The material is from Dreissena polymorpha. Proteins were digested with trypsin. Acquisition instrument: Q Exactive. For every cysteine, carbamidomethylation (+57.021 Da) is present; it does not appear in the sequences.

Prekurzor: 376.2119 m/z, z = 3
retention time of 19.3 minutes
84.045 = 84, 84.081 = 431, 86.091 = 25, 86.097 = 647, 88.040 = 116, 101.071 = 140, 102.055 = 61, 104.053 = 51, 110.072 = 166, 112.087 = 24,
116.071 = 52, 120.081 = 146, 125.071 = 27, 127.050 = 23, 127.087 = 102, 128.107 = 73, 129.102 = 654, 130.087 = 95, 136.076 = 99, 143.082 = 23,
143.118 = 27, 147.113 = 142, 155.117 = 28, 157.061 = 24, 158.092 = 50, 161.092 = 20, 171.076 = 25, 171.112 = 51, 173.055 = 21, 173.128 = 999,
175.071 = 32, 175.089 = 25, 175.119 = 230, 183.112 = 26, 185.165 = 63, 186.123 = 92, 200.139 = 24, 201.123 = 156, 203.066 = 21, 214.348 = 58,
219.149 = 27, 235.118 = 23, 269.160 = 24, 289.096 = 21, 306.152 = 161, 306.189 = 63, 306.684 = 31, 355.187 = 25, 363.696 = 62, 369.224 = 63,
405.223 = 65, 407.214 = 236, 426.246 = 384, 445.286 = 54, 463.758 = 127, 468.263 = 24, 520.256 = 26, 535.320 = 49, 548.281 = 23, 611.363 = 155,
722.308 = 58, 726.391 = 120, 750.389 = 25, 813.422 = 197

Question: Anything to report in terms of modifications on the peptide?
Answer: The answer is no.

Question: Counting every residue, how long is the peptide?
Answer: Peptide length = 11 residues.

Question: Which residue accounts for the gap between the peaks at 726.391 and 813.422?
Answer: Here the gap is 87.031, a match for serine (S) with its residue mass of 87.032.

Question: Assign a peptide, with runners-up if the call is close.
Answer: TVISDGKGPPR 0.99

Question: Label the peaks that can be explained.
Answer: a2 = 173.128; Imm-L/I = 86.097; Imm-K-NH3 = 84.081; y4 = 426.246; y8++ = 407.214; y1 = 175.119; y8 = 813.422; b2 = 201.123; y6 = 611.363; y9++ = 463.758; y7 = 726.391; Imm-D = 88.040; GK internal = 186.123; y3 = 369.224; y6++ = 306.189; y7++ = 363.696; y1-NH3 = 158.092; SD-CO internal = 175.071; b2-H2O = 183.112; y7-NH3++ = 355.187; Imm-R-NH3 = 112.087; y5-NH3++ = 269.160; SD internal = 203.066; DG internal = 173.055

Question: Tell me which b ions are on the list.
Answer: b2.

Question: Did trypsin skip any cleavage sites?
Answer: The count is 1, after K7.

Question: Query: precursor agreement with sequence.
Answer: The calculated value is m/z 376.2120, and the resulting error is -0.3 ppm.

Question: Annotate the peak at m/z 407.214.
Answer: The peak at m/z 407.214 is assigned to y8++, which represents the last 8 residues (SDGKGPPR), charge 2+.